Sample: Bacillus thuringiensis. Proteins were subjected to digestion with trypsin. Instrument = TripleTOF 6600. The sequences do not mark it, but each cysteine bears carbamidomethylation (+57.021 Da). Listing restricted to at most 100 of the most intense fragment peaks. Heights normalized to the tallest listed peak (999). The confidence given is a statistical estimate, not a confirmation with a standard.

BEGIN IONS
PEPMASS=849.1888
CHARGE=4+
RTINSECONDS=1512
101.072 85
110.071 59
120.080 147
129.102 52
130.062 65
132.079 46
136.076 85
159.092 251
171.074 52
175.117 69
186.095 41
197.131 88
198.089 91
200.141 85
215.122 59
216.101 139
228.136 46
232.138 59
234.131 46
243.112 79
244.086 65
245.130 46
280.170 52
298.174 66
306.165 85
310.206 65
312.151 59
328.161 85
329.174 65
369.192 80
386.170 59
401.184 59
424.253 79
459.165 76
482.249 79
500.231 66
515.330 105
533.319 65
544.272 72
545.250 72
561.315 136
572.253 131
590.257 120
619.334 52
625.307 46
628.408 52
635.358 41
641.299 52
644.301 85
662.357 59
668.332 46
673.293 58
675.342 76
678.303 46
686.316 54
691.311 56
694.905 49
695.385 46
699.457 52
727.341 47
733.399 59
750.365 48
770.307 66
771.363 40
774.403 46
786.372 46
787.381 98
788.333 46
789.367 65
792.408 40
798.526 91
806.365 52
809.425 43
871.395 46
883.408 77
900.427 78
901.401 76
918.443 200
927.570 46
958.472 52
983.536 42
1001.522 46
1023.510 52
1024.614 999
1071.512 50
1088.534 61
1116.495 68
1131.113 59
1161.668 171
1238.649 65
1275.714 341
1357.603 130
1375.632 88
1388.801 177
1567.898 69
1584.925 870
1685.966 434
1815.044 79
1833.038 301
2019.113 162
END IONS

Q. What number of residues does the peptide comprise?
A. Residues: 33.

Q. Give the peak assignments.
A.
175.117  y1
232.138  y2
515.330  y5
628.408  y6
699.457  y7
798.526  y8
927.570  y9
1024.614  y10
1161.668  y11
1275.714  y12
1388.801  y13
694.905  y13++
1584.925  y15
1685.966  y16
1833.038  y17
2019.113  y18
1131.113  y21++
1238.649  y24++
216.101  b3
590.257  b6
691.311  b7
918.443  b9
1375.632  b15
1567.898  y15-NH3
1815.044  y17-H2O
198.089  b3-H2O
459.165  b5-H2O
572.253  b6-H2O
673.293  b7-H2O
788.333  b8-NH3
900.427  b9-H2O
901.401  b9-NH3
1116.495  b12-NH3
1357.603  b15-H2O
101.072  a2
200.141  internal NI-CO
228.136  internal NI
298.174  internal TPV
424.253  internal PVIN
561.315  internal PVINH
110.071  H immonium
120.080  F immonium
159.092  W immonium

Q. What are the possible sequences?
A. GASCTITNIGSAGGQWFTPVINHPEVAILGIGR [very high]

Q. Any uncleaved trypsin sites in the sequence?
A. There are none.

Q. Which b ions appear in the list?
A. b3, b6, b7, b9 and b15.

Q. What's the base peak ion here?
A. The peak at m/z 1024.614 belongs to y10, i.e. the last 10 residues (PEVAILGIGR), charge 1+.

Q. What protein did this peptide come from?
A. Dihydrolipoamide acetyltransferase component of pyruvate dehydrogenase complex (B4918_21920, A0A9W3TFY7), residues 348 to 380; it is shared, with other genes numbering 5.